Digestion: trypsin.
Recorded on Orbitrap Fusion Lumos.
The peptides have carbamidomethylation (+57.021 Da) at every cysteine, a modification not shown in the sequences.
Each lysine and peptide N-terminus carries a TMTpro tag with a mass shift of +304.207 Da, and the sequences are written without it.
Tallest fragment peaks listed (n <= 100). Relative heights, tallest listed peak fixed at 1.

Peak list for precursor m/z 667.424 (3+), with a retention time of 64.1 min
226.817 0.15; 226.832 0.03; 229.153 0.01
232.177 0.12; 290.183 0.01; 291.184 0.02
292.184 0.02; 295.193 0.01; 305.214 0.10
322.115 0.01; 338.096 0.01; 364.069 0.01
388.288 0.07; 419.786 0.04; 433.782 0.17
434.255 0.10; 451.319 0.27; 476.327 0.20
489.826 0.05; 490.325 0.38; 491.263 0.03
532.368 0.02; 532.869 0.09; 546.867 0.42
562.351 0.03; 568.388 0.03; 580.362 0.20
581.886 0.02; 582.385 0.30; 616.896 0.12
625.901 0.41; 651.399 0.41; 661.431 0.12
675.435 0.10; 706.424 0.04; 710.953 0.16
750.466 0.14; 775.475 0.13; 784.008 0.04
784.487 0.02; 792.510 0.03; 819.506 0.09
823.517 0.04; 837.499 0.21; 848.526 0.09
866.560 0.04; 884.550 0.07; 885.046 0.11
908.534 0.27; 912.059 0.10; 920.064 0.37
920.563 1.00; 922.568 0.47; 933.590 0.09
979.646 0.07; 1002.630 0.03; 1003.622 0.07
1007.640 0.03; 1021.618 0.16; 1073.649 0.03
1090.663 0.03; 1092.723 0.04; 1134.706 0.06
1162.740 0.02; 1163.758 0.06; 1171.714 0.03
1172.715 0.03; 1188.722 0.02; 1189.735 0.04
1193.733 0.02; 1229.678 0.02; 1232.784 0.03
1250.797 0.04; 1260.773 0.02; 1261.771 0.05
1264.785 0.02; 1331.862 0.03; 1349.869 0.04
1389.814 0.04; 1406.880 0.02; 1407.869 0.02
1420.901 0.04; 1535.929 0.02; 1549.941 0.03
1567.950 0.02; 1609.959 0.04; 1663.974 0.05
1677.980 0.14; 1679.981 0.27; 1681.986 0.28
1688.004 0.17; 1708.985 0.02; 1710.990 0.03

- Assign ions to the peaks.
  b4++ = 546.867, b6++ = 625.901, y3 = 651.399, b3++ = 490.325, b5++ = 582.385, y6 = 908.534, y1 = 451.319, y5 = 837.499, y2 = 580.362, b2++ = 433.782, y7 = 1021.618, b8++ = 710.953, y4 = 750.466, b9++ = 775.475, b6-H2O++ = 616.896, b7++ = 675.435, b1 = 434.255, intact tag = 305.214, b3 = 979.646, y8 = 1134.706, b5 = 1163.758, y9++ = 784.008, b8 = 1420.901, b2 = 866.560, b7 = 1349.869, b4 = 1092.723, b6 = 1250.797, b9 = 1549.941, b7-H2O = 1331.862, y2-H2O = 562.351, b6-H2O = 1232.784

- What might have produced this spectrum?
  - EKIIASVAEK 0.99

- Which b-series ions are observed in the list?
  b1, b2, b3, b4, b5, b6, b7, b8 and b9.